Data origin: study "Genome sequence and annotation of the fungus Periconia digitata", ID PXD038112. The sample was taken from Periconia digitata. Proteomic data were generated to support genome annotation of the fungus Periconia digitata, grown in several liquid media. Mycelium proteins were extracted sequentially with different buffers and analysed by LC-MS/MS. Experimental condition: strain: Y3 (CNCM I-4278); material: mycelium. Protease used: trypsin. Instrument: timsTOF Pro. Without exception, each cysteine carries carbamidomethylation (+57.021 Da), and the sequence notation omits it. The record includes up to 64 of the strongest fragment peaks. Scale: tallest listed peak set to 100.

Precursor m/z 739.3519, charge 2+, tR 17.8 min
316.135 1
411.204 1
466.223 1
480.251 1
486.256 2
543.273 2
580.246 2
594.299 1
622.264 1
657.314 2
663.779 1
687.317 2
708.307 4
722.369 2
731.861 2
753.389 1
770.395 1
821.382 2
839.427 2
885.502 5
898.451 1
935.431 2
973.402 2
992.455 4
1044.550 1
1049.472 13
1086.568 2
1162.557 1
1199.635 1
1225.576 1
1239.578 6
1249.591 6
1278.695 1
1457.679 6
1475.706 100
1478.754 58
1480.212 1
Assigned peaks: 580.246 -> y5 | 708.307 -> y6 +Q | 821.382 -> y7 +I | 411.204 -> y7++ | 935.431 -> y8 +N | 992.455 -> y9 +G | 1049.472 -> y10 +G | 1162.557 -> y11 +L | 1249.591 -> y12 +S | 486.256 -> b5 | 543.273 -> b6 +G | 657.314 -> b7 +N | 770.395 -> b8 +I | 898.451 -> b9 +Q
Best candidate: IDSLGGNIQCASSR (confident)
Mods: only the fixed ones
Error: -6.7 ppm
Intensity explained: 17%
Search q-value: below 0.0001
Species: Periconia digitata
Neutral mass: 1476.689 Da
Order taken from the database: I1-D2, C10-R14